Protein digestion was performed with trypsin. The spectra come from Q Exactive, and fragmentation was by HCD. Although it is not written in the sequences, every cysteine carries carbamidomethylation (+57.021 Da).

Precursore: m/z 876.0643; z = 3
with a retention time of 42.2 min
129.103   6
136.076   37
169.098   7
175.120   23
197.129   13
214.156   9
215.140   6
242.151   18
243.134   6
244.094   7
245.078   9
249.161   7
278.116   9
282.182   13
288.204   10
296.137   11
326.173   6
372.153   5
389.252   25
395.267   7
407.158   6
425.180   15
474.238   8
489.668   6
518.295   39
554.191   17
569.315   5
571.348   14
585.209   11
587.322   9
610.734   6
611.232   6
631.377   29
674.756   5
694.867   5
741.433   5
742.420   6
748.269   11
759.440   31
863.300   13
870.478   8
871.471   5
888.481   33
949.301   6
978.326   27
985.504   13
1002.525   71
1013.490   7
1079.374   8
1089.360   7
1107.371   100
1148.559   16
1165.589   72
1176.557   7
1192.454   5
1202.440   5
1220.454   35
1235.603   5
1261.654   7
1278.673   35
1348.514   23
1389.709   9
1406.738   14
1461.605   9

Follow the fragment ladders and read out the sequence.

With m/z 876.0643 and charge 3+, the precursor has a neutral mass of 2625.171 Da.

y series, reading in from the C-terminus, initial value water plus a proton (19.018):
y1 175.120: +156.102 = R
y2 288.204: +113.084 = L/I
y3 389.252: +101.048 = T
y4 518.295: +129.043 = E
y5 631.377: +113.082 = L/I
y6 759.440: +128.063 = Q
y7 888.481: +129.041 = E
y8 1002.525: +114.044 = N
y9 1165.589: +163.064 = Y
y10 1278.673: +113.084 = L/I
y11 1406.738: +128.065 = Q
Mass difference, last y ion to MH+: 1219.44 = a gap (residues unknown)

b fragments, read from the N-terminus, starting with one proton (1.007):
b? 296.137: +295.130 = a gap (residues unknown)
b? 425.180: +129.043 = E
b? 585.209: +160.029 = C(+57.02)
b? 748.269: +163.060 = Y
b? 863.300: +115.031 = D
b? 978.326: +115.026 = D
b? 1107.371: +129.045 = E
b? 1220.454: +113.083 = L/I
b? 1348.514: +128.060 = Q
b? 1461.605: +113.091 = L/I

What the steps support is [295.130 Da]ECYDDELQLYNEQLETLR; they leave the rest open. L stands for leucine or isoleucine, which have the same mass.

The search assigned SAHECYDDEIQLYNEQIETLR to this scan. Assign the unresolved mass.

SAH weighs 295.128, for the gap of 295.130.
Calculated mass 2625.165 Da; observed 2625.171 Da.

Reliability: 0.99
Fragment ions: 175.120 [y1] | 288.204 [y2] | 389.252 [y3] | 518.295 [y4] | 631.377 [y5] | 759.440 [y6] | 888.481 [y7] | 1002.525 [y8] | 1165.589 [y9] | 1278.673 [y10] | 1406.738 [y11] | 296.137 [b3] | 425.180 [b4] | 585.209 [b5] | 748.269 [b6] | 863.300 [b7] | 978.326 [b8] | 489.668 [b8++] | 1107.371 [b9] | 554.191 [b9++] | 1220.454 [b10] | 610.734 [b10++] | 1348.514 [b11] | 674.756 [b11++] | 1461.605 [b12] | 741.433 [y6-H2O] | 742.420 [y6-NH3] | 870.478 [y7-H2O] | 985.504 [y8-NH3] | 1148.559 [y9-NH3] | 1261.654 [y10-NH3] | 1389.709 [y11-NH3] | 694.867 [y11-H2O++] | 1089.360 [b9-H2O] | 1202.440 [b10-H2O] | 1079.374 [a9] | 1192.454 [a10] | 197.129 [internal TL-H2O] | 214.156 [internal IQ-CO] | 215.140 [internal TL] | 242.151 [internal IQ] | 243.134 [internal EI] | 244.094 [internal NE] | 245.078 [internal DE] | 278.116 [internal YN] | 372.153 [internal NEQ] | 407.158 [internal YNE] | 136.076 [Y immonium] | 611.232 [b10++ iso1]